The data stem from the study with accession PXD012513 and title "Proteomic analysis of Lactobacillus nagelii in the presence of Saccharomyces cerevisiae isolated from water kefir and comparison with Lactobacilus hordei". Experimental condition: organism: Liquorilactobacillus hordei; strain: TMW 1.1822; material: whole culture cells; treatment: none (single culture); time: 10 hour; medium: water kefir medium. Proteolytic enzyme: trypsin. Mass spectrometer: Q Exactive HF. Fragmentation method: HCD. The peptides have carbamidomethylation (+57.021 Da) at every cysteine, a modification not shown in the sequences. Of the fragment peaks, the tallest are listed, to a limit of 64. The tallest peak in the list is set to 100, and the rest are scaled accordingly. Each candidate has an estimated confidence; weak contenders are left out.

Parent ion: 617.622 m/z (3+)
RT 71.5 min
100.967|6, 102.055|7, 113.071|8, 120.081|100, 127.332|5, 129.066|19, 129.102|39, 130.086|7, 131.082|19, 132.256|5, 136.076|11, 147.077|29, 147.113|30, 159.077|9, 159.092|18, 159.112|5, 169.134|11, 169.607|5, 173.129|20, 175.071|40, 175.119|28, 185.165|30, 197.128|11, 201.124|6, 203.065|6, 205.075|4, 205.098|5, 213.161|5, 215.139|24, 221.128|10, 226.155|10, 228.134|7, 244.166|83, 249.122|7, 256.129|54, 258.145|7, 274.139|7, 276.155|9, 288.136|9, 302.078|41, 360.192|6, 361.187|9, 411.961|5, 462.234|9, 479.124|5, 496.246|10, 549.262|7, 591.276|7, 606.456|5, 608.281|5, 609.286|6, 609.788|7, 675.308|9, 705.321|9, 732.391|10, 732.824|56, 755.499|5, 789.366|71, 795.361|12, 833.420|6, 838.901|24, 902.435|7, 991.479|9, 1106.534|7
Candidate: SSVIDDQSWKNEWEK, near certain, 99%
Modifications: none | Chemical formula: C81H119N21O29 | Theoretical neutral mass: 1849.8483 Da | Share of listed intensity explained: 43% | Cleavages seen: 11 of 14 | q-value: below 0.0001 | From protein: Ribosomal protein L11 methyltransferase (prmA, A0A3S6QPD0) | Precursor neutral mass: 1849.844 Da
Ion assignments:
100.967|6 = unknown, 102.055|7 = immonium E, 113.071|8 = unknown, 120.081|100 = unknown, 127.332|5 = unknown, 129.066|19 = unknown, 129.102|39 = y1-H2O, 130.086|7 = y1-NH3, 131.082|19 = unknown, 132.256|5 = unknown, 136.076|11 = unknown, 147.077|29 = a2, 147.113|30 = y1, 159.077|9 = unknown, 159.092|18 = immonium W, 159.112|5 = unknown, 169.134|11 = unknown, 169.607|5 = unknown, 173.129|20 = unknown, 175.071|40 = b2, 175.119|28 = unknown, 185.165|30 = unknown, 197.128|11 = unknown, 201.124|6 = unknown, 203.065|6 = unknown, 205.075|4 = unknown, 205.098|5 = unknown, 213.161|5 = unknown, 215.139|24 = unknown, 221.128|10 = unknown, 226.155|10 = unknown, 228.134|7 = unknown, 244.166|83 = unknown, 249.122|7 = unknown, 256.129|54 = b3-H2O, 258.145|7 = y2-H2O, 274.139|7 = b3, 276.155|9 = y2, 288.136|9 = unknown, 302.078|41 = unknown, 360.192|6 = unknown, 361.187|9 = unknown, 411.961|5 = unknown, 462.234|9 = y3, 479.124|5 = unknown, 496.246|10 = unknown, 549.262|7 = unknown, 591.276|7 = y4, 606.456|5 = unknown, 608.281|5 = unknown, 609.286|6 = y9-NH3 2+, 609.788|7 = y9-NH3 2+ isotope, 675.308|9 = y10 2+, 705.321|9 = y5, 732.391|10 = unknown, 732.824|56 = y11 2+, 755.499|5 = unknown, 789.366|71 = y12 2+, 795.361|12 = unknown, 833.420|6 = y6, 838.901|24 = y13 2+, 902.435|7 = unknown, 991.479|9 = unknown, 1106.534|7 = y8